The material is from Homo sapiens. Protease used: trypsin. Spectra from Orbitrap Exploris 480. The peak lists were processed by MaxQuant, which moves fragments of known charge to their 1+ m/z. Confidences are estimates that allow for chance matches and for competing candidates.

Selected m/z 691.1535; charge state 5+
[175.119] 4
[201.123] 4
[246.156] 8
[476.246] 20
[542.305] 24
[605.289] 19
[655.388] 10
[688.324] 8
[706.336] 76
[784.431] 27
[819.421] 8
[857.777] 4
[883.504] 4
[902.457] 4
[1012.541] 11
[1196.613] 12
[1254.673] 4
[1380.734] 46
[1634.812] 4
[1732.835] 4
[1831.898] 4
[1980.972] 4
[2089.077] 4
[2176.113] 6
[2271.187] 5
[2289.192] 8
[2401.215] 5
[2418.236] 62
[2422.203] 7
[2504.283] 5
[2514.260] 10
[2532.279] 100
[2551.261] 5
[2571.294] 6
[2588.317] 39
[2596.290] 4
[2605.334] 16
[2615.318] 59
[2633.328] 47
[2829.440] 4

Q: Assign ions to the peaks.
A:
mz,ion
175.12,y1
246.16,y2
476.25,y4
605.29,y5
706.34,y6
819.42,y7
1634.81,y14
542.31,b5
655.39,b6
784.43,b7
883.50,b8
1012.54,b9
1254.67,b11
2089.08,b18
2176.11,b19
2289.19,b20
2418.24,b21
2532.28,b22
2633.33,b23
688.32,y6-H2O
902.46,y8-H2O
1980.97,y17-H2O
2422.20,y21-H2O
2271.19,b20-H2O
2401.22,b21-NH3
2514.26,b22-H2O
2615.32,b23-H2O
2829.44,b25-H2O
2504.28,a22
2605.33,a23
201.12,internal-TV

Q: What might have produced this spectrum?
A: RTVNALEVELQ[+0.9840]AQHNLRDSLENTLTETEAR [0.90]

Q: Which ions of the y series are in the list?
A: y1, y2, y4, y5, y6, y7 and y14.

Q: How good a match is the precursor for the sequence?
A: Calculation gives m/z 691.1541, hence an error of -0.8 ppm.

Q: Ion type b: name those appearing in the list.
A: b5, b6, b7, b8, b9, b11, b18, b19, b20, b21, b22 and b23.

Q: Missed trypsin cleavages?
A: 2 missed: after R1 and R17.